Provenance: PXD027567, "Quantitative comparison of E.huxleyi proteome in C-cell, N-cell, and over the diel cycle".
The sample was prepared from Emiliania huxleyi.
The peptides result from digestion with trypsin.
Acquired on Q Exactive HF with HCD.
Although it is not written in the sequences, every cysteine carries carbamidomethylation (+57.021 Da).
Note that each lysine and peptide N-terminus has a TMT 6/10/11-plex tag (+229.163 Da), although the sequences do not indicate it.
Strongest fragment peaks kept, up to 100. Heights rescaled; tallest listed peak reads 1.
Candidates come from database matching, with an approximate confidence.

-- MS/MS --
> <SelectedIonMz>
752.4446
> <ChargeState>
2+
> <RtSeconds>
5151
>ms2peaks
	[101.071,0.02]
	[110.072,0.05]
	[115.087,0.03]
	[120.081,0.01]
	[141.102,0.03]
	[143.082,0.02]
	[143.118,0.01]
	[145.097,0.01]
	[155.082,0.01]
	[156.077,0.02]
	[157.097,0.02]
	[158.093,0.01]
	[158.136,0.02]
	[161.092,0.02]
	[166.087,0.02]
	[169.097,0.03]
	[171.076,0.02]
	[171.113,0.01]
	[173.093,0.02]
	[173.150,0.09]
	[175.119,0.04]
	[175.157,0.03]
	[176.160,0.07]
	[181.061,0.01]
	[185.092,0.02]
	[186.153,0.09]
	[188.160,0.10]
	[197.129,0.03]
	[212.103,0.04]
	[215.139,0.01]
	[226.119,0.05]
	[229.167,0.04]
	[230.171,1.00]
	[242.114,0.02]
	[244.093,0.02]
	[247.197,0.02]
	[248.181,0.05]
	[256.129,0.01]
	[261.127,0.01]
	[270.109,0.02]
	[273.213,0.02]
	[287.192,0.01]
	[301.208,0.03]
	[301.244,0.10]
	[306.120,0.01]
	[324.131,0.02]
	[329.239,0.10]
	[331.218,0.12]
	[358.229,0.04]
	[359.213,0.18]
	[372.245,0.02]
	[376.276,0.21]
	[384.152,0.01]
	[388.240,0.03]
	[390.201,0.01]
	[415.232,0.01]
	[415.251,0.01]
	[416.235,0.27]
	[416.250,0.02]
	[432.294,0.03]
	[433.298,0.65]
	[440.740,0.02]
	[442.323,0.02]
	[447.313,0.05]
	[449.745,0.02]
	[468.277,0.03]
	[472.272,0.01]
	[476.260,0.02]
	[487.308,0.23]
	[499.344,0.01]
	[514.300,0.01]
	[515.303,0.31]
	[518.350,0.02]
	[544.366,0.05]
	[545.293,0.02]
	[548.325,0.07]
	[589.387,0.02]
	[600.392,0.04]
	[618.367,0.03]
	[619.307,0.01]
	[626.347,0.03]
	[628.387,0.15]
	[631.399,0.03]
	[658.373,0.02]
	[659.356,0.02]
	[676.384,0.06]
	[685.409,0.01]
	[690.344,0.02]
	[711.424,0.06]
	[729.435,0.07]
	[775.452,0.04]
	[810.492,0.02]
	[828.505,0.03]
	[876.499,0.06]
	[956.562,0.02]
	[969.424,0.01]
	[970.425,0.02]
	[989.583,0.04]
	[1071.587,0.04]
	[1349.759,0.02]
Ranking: {"EGVITVQDGK": 0.99}
Modified residues: only the fixed ones | Error: +2.4 ppm | Intensity explained: 66% | Backbone bonds with an ion: 9 of 9 | From protein: Heat shock protein 60 (EMIHUDRAFT_459873, R1D6F2) | Residues: 213-222 | Organism: Emiliania huxleyi | Neutral mass: 1502.875 Da | Order not shown by the fragments: none
Ions assigned: 230.171 -> whole tag, 433.298 -> y(2), 515.303 -> b(3), 416.235 -> b(2), 487.308 -> a(3), 376.276 -> y(1), 359.213 -> b(1), 628.387 -> b(4), 331.218 -> a(1), 548.325 -> y(3), 729.435 -> b(5), 876.499 -> y(6), 676.384 -> y(4), 711.424 -> b(5)-H2O, 1071.587 -> b(8), 600.392 -> a(4), 989.583 -> y(7), 775.452 -> y(5), 197.129 -> internal IT-H2O, 388.240 -> a(2), 828.505 -> b(6), 157.097 -> internal GV, 956.562 -> b(7), 659.356 -> y(4)-NH3, 244.093 -> internal QD, 658.373 -> y(4)-H2O, 810.492 -> b(6)-H2O, 101.071 -> imm(Q), 215.139 -> internal IT